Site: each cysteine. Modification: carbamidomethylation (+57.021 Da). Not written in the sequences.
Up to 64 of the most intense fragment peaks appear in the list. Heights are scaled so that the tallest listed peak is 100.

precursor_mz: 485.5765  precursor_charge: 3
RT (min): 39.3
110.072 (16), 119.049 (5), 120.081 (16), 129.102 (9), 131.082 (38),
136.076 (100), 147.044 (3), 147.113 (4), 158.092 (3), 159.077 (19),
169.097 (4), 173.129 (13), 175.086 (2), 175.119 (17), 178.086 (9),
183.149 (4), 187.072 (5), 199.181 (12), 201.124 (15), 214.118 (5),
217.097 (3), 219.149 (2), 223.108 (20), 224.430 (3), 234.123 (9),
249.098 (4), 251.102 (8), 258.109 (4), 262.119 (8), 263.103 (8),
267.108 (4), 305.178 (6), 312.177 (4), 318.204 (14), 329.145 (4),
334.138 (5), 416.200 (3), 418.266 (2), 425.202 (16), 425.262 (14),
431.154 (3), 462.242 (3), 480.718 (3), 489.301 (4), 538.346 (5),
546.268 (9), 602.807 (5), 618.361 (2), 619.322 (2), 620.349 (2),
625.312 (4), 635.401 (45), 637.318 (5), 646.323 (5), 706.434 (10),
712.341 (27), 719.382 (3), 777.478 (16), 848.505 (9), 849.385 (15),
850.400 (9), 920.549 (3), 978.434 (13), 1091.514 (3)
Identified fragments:
175.12 → y1+ +R
462.24 → y3+ +WT
625.31 → y4+ +Y
712.34 → y5+ +S
849.39 → y6+ +H
425.20 → y6++
978.43 → y7+ +E
1091.51 → y8+ +I
546.27 → y8++
602.81 → y9++ +L
646.32 → y10++ +S
251.10 → b2+ +YS
158.09 → y1-NH3+
416.20 → y6-H2O++
480.72 → y7-H2O++
637.32 → y10-H2O++
223.11 → a2+
173.13 → int SL-CO
201.12 → int SL
249.10 → int EH-H2O
267.11 → int EH
110.07 → immonium H
136.08 → immonium Y
First choice: YSLIEHSYWTR
Match confidence: 99%
Also possible: none close
Modified residues: none
Precursor error: +5.9 ppm
Intensity explained: 48%
Bond coverage: 9 of 10
Neutral mass: 1453.708 Da
Termini: one end was not made by the enzyme

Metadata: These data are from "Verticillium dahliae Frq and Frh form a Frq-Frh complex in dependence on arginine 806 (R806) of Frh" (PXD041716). Species sampled: Verticillium dahliae JR2. The sample: strain: JR2; material: mycelium; medium: simulated xylem medium (liquid); time: 2 days. The protein sample was treated with trypsin for digestion. The fragmentation method was HCD, and the measurements were made on Q Exactive HF.